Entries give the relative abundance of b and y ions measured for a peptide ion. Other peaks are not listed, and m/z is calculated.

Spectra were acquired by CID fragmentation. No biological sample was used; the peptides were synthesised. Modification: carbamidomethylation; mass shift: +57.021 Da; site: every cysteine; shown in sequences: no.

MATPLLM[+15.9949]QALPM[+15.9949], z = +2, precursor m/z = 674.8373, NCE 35
263.106	549	y2
304.133	50	b3
376.190	75	y3
514.269	75	b5
575.286	175	y5
627.353	175	b6
722.321	200	y6
774.389	175	b7
835.405	75	y7
973.485	100	b9
1045.542	200	y9
1086.569	999	b10
1183.621	50	b11

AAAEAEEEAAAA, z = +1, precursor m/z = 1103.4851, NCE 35
672.284	40	b7
801.326	90	b8
872.363	230	b9
943.400	689	b10
1014.437	999	b11

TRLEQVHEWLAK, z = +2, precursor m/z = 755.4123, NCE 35
218.150	20	y2
258.156	20	b2
331.234	70	y3
371.240	20	b3
432.738	70	b7²⁺
497.259	440	b8²⁺
500.283	160	b4
517.313	290	y4
570.296	20	y9²⁺
590.299	639	b9²⁺
628.341	90	b5
646.356	919	y5
682.359	999	b11²⁺
704.888	10	y11²⁺
727.410	350	b6
783.415	130	y6
864.469	310	b7
882.483	40	y7
993.511	500	b8
1010.542	100	y8
1179.591	180	b9
1252.668	50	y10
1292.675	220	b10
1363.712	80	b11

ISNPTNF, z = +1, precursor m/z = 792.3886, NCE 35
280.129	50	y2
381.177	10	y3
412.219	20	b4
478.230	999	y4
513.267	60	b5
592.273	420	y5
627.310	410	b6
679.305	20	y6

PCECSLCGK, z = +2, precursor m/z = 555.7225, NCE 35
204.134	107	y2
258.091	365	b2
364.165	290	y3
387.133	215	b3
477.249	86	y4
507.196	322	y8²⁺
547.164	269	b4
564.281	150	y5
634.196	43	b5
724.312	419	y6
747.280	86	b6
853.354	999	y7
907.311	64	b7
964.332	54	b8
1013.385	387	y8

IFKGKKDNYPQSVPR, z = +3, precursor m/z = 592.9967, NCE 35
261.160	73	b2
272.172	97	y2
342.195	487	y6²⁺
351.737	24	b6²⁺
371.240	49	y3
389.255	146	b3
409.250	49	b7²⁺
423.727	24	y7²⁺
446.276	24	b4
458.272	244	y4
466.272	73	b8²⁺
480.749	49	y8²⁺
538.262	24	y9²⁺
547.803	755	b9²⁺
574.371	171	b5
586.331	97	y5
602.309	97	y10²⁺
660.359	146	b11²⁺
666.357	73	y11²⁺
683.383	975	y6
694.868	877	y12²⁺
702.466	24	b6
703.875	24	b12²⁺
753.409	49	b13²⁺
758.915	999	y13²⁺
817.493	73	b7
846.447	49	y7
931.536	24	b8
960.490	73	y8
1075.517	24	y9
1094.599	122	b9

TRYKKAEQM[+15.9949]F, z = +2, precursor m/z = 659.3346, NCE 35
441.180	83	y3
503.277	333	b8²⁺
549.314	500	b4
576.795	999	b9²⁺
641.260	500	y5
677.409	666	b5
748.446	250	b6
769.355	333	y6
877.489	416	b7
1005.548	250	b8
1060.513	83	y8

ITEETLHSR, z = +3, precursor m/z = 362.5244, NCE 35
200.109	10	y3²⁺
215.139	100	b2
262.151	20	y2
307.174	20	y5²⁺
371.696	20	y6²⁺
399.210	30	y3
436.217	669	y7²⁺
486.741	999	y8²⁺
613.342	10	y5

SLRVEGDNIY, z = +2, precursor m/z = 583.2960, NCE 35
182.081	80	y1
295.165	30	y2
357.224	40	b3
436.217	70	b8²⁺
456.293	40	b4
483.238	110	y8²⁺
492.759	999	b9²⁺
524.235	80	y4
710.299	20	y6
757.384	70	b7
809.368	20	y7
871.427	160	b8
965.469	10	y8
984.511	300	b9

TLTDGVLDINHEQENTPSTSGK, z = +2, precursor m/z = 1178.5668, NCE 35
392.214	31	y4
431.214	21	b4
479.246	31	y5
576.299	562	y6
587.304	62	b6
590.304	10	b11²⁺
654.825	31	b12²⁺
657.800	114	y12²⁺
677.346	104	y7
700.388	42	b7
714.821	31	y13²⁺
718.854	21	b13²⁺
771.363	31	y14²⁺
783.376	21	b14²⁺
791.389	114	y8
815.415	83	b8
828.877	62	y15²⁺
840.397	427	b15²⁺
885.419	198	y16²⁺
890.921	42	b16²⁺
920.432	187	y9
928.499	83	b9
934.953	62	y17²⁺
939.447	52	b17²⁺
963.464	999	y18²⁺
982.963	42	b18²⁺
1020.977	146	y19²⁺
1033.487	52	b19²⁺
1042.542	31	b10
1048.491	250	y10
1071.501	250	y20²⁺
1077.003	52	b20²⁺
1105.514	104	b21²⁺
1128.043	73	y21²⁺
1308.643	177	b12
1314.592	260	y12
1428.635	385	y13
1436.702	125	b13
1541.719	302	y14
1565.744	146	b14
1656.746	239	y15
1679.787	135	b15
1769.830	135	y16
1780.835	260	b16
1964.920	21	b18

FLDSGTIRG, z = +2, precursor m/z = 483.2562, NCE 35
232.140	30	y2
261.160	320	b2
345.224	30	y3
376.187	150	b3
446.272	150	y4
463.219	60	b4
503.294	140	y5
520.240	20	b5
590.326	200	y6
621.288	20	b6
705.353	999	y7
818.437	30	y8

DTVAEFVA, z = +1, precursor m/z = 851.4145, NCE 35
465.234	20	y4
516.230	40	b5
536.271	20	y5
635.340	30	y6
663.298	290	b6
762.367	999	b7

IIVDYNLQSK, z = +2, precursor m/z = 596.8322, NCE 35
227.175	270	b2
234.145	30	y2
326.244	60	b3
362.203	30	y3
441.271	50	b4
475.287	60	y4
483.748	120	y8²⁺
540.290	30	y9²⁺
589.330	70	y5
718.377	20	b6
752.394	130	y6
831.461	30	b7
867.421	290	y7
959.520	40	b8
966.489	999	y8
1046.552	10	b9
1079.573	20	y9

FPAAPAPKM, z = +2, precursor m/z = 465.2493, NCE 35
150.058	50	y1
245.128	210	b2
272.152	100	y5²⁺
278.153	30	y2
316.166	130	b3
343.189	20	y7²⁺
375.206	280	y3
387.203	500	b4
390.724	120	b8²⁺
391.715	949	y8²⁺
446.243	30	y4
484.255	10	b5
543.296	999	y5
555.293	360	b6
614.333	200	y6
652.345	80	b7
685.370	659	y7
780.440	150	b8
782.423	80	y8